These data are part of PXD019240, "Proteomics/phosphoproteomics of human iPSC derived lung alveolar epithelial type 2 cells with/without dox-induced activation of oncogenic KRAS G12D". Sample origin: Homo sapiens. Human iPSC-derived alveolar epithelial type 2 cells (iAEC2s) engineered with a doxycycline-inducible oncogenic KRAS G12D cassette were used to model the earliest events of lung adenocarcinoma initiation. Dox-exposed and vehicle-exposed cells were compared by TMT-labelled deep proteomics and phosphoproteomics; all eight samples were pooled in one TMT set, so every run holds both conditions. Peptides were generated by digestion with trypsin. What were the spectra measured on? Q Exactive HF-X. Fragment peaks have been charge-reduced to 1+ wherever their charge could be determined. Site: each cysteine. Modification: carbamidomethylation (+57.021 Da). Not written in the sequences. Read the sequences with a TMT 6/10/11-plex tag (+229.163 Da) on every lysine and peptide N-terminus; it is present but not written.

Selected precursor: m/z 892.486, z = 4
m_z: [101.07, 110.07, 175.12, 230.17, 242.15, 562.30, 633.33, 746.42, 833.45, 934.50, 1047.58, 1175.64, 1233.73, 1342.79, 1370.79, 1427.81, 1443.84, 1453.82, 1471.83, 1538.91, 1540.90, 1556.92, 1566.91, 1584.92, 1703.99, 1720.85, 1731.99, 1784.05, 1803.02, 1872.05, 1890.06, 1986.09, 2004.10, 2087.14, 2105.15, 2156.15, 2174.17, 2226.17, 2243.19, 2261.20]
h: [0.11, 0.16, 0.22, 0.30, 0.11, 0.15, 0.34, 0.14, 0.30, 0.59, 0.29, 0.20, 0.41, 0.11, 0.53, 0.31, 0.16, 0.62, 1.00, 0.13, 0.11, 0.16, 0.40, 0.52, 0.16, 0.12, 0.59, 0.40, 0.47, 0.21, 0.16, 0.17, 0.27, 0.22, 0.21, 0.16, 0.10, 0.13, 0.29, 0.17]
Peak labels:
Q immonium: 101.07
H immonium: 110.07
y1: 175.12
tag ion: 230.17
int. LQ: 242.15
y5: 562.30
y6: 633.33
y7: 746.42
y8: 833.45
y9: 934.50
y10: 1047.58
y11: 1175.64
b7: 1233.73
a8: 1342.79
b8: 1370.79
a9: 1443.84
b9-H2O: 1453.82
b9: 1471.83
a10: 1556.92
b10-H2O: 1566.91
b10: 1584.92
a11: 1703.99
b11: 1731.99
b12: 1803.02
b13-H2O: 1872.05
b13: 1890.06
b14-H2O: 1986.09
b14: 2004.10
b15-H2O: 2087.14
b15: 2105.15
b16-H2O: 2174.17
b17-H2O: 2261.20
Rank 1: LDKFAAEHTIFASNTSSLQITSIANATTR
Estimated probability: 99%
Intensity explained: 85% | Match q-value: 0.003 | Protein: Hydroxyacyl-coenzyme A dehydrogenase, mitochondrial (HADH, Q16836) | Location: 134-162 | Taxon: Homo sapiens | Precursor neutral mass: 3565.915 Da | Order not fixed by the main ion series: L1-E7, S16-L18, N25-T28